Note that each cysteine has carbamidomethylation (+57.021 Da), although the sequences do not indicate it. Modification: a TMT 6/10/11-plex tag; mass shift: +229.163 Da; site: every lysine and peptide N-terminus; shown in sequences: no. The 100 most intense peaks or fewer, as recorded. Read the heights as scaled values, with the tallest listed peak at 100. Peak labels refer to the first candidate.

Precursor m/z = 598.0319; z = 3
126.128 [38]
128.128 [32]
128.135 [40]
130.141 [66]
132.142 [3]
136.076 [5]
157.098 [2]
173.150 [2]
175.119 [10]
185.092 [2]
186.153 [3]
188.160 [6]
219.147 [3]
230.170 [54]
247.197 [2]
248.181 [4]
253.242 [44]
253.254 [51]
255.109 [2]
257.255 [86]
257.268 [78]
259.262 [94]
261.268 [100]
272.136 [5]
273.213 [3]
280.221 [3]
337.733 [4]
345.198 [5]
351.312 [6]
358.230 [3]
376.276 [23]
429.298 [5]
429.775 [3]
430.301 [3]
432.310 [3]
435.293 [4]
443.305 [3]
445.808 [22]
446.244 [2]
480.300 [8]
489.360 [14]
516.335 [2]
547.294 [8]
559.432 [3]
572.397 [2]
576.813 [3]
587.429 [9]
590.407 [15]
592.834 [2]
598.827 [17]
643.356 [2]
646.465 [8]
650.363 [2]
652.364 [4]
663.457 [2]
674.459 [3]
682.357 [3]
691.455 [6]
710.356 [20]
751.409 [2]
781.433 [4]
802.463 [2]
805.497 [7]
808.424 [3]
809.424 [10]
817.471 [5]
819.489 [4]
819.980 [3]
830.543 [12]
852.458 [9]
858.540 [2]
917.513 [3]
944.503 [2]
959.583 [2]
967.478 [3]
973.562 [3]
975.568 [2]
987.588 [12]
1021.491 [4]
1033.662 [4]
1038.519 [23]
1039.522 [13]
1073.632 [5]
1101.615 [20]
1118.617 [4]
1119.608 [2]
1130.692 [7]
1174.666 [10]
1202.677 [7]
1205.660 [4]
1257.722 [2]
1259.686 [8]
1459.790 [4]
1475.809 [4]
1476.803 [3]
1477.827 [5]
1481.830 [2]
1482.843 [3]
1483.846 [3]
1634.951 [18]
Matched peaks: 376.276 = y1 +K | 489.360 = y2 +L | 590.407 = y3 +T | 691.455 = y4 +T | 805.497 = y5 +N | 1118.617 = y8 +PSE | 1205.660 = y9 +S | 587.429 = b1 +K | 674.459 = b2 +S | 337.733 = b2++ | 858.540 = b4 +PS | 429.775 = b4++ | 987.588 = b5 +E | 1101.615 = b6 +N | 1202.677 = b7 +T | 652.364 = b8++ +T | 572.397 = y3-H2O | 917.513 = y6-NH3 | 592.834 = b7-H2O++ | 643.356 = b8-H2O++ | 559.432 = a1 | 646.465 = a2 | 1073.632 = a6 | 230.170 = whole tag | 126.128 = reporter | 128.128 = reporter | 128.135 = reporter | 130.141 = reporter
Call: KSPSENTTLK (confidence 99%)
Modified residues: only the fixed ones; Chemical formula: C70[13C]12H141N16[15N]3O24; Monoisotopic mass: 1791.0710 Da; Intensity explained: 33%; Bond coverage: 8 of 9; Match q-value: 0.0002; Taxon: Mytilus galloprovincialis; Measured neutral mass: 1791.074 Da; Stretches of unproven order: P3-S4

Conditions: organism=Mytilus galloprovincialis. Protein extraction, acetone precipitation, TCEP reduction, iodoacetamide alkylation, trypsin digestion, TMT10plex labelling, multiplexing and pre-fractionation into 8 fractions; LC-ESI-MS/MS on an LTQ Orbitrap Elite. The sample: material: oocytes; multiplexed conditions: seawater control, DMSO 1.5 M, ethylene glycol 1.5 M, each cryoprotectant with flash freezing or monitored slow freezing; fraction: 6. Proteolytic enzyme: trypsin. Measurements were performed with LTQ Orbitrap Elite as the instrument.